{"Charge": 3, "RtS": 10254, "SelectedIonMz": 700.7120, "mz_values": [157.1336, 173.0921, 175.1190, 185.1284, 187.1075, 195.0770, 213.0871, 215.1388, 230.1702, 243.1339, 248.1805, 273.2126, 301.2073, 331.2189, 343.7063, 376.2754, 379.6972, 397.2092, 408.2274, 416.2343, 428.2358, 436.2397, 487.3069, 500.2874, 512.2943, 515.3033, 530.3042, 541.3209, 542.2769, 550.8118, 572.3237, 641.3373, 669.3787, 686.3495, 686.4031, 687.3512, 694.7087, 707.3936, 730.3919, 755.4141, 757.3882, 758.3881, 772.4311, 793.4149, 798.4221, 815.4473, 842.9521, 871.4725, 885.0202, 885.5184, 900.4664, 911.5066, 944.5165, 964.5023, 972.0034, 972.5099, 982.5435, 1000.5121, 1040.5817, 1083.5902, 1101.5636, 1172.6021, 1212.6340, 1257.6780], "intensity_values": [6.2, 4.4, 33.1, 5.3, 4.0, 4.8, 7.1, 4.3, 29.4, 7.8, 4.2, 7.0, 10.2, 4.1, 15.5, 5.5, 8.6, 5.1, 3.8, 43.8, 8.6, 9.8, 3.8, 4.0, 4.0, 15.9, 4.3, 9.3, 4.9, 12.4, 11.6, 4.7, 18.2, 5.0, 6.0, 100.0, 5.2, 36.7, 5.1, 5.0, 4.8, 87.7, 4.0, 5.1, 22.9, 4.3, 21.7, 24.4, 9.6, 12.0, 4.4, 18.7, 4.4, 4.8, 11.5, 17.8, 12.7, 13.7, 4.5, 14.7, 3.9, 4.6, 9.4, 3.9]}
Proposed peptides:
#1 [TMT6plex]-ADVGDALETALEQLNRR (99%)
Monoisotopic mass: 2099.1174 Da | Intensity explained: 82% | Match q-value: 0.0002 | Protein match: Chondroitin sulfate glucuronyltransferase (CHPF2, Q9P2E5)
Peaks accounted for: 157.1336 internal AL-CO; 173.0921 internal TA; 175.1190 y1; 185.1284 internal AL; 215.1388 internal LE-CO; 230.1702 intact tag; 243.1339 internal LE; 273.2126 a1; 301.2073 b1; 331.2189 y2; 343.7063 y5 2+; 408.2274 y6 2+; 416.2343 b2; 428.2358 y3-NH3; 487.3069 a3; 500.2874 y8 2+; 512.2943 internal QLNR; 515.3033 b3; 541.3209 y4-NH3; 550.8118 y9 2+; 572.3237 b4; 669.3787 y5-NH3; 686.4031 y5; 687.3512 b5; 694.7087 p-H2O 3+; 707.3936 y12 2+; 730.3919 a6; 758.3881 b6; 793.4149 y14 2+; 798.4221 y6-NH3; 815.4473 y6; 842.9521 y15 2+; 871.4725 b7; 900.4664 y16 2+; 911.5066 y7-NH3; 982.5435 y8-NH3; 1000.5121 b8; 1083.5902 y9-NH3; 1101.5636 b9; 1172.6021 b10; 1212.6340 y10-NH3

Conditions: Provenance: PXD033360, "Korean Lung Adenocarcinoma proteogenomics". Sampled organism(s): Homo sapiens. Experimental condition: material: lung tissue; clinical group: never-smoker lung adenocarcinoma without EGFR or ALK alteration; extract: tryptic peptides, high-pH reversed-phase fraction, global proteome; fraction: 19. Digested with trypsin. Fragmentation by HCD; spectra measured on Q Exactive.